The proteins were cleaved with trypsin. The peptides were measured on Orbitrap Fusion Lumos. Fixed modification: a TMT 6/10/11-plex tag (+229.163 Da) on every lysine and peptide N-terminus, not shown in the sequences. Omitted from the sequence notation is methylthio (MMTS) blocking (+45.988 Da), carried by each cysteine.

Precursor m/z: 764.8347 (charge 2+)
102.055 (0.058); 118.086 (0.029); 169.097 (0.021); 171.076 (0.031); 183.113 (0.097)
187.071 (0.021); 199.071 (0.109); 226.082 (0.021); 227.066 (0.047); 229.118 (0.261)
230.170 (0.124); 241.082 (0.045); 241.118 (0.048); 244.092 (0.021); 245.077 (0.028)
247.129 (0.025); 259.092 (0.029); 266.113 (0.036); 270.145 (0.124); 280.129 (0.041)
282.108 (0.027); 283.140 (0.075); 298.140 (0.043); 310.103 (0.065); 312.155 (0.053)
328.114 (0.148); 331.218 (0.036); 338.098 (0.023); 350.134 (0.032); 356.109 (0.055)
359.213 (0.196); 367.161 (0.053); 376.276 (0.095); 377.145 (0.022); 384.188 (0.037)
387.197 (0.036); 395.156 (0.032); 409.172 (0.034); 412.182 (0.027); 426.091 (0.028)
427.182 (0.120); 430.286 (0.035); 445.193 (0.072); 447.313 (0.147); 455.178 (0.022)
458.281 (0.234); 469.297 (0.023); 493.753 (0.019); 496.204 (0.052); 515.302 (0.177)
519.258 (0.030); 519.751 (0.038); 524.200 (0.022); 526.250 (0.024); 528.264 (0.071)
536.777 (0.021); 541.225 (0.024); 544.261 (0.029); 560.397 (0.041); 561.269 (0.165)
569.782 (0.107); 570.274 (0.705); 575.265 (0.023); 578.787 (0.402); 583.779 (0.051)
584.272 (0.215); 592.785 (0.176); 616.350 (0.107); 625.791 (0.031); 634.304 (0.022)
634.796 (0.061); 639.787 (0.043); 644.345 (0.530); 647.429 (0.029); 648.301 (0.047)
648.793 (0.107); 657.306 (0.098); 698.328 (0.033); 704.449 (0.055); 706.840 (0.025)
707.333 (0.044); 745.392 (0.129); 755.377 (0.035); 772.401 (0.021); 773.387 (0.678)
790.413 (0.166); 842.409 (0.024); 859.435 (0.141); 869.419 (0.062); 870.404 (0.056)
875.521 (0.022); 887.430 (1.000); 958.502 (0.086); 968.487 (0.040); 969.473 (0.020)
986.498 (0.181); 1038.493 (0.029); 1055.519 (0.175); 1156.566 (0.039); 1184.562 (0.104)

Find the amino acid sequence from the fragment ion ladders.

In neutral form, the 2+ precursor at m/z 764.8347 has a mass of 1527.655 Da.

b ions in order from the N-terminus, measured from a proton (1.007):
b1 359.213: +358.206 = E with the terminal +229.16
b2 458.281: +99.068 = V
b3 515.302: +57.021 = G
b4 644.345: +129.043 = E
b5 773.387: +129.042 = E
b6 887.430: +114.043 = N
b7 986.498: +99.068 = V
Last b -> MH+ - H2O (whole peptide): 524.15 = an unresolved gap

Result: EVGEENV[524.15], incomplete where a mass is shown.

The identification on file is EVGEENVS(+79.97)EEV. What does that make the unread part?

- S(+79.97)EEV: calculated 524.152, observed 524.15
Calculated mass 1527.654 Da; observed 1527.655 Da.

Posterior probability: 0.99
Fragment ions: imm. E 102.055, y1 118.086, int(GE) 187.071, int(EN-H2O) 226.082, y2-H2O 229.118, cleaved tag 230.170, int(EE-H2O) 241.082, int(EN) 244.092, y2 247.129, int(EE) 259.092, a1 331.218, b1 359.213, int(S(+79.97)EE) 426.091, a2 430.286, y4-H3PO4 445.193, b2 458.281, b3 515.302, y5-H3PO4 544.261, a4 616.350, b4 644.345, a5 745.392, b5-H2O 755.377, b5 773.387, a6 859.435, b6-H2O 869.419, b6-NH3 870.404, b6 887.430, a7 958.502, b7-H2O 968.487, b7-NH3 969.473, b7 986.498, b8-H3PO4 1055.519, b9-H3PO4 1184.562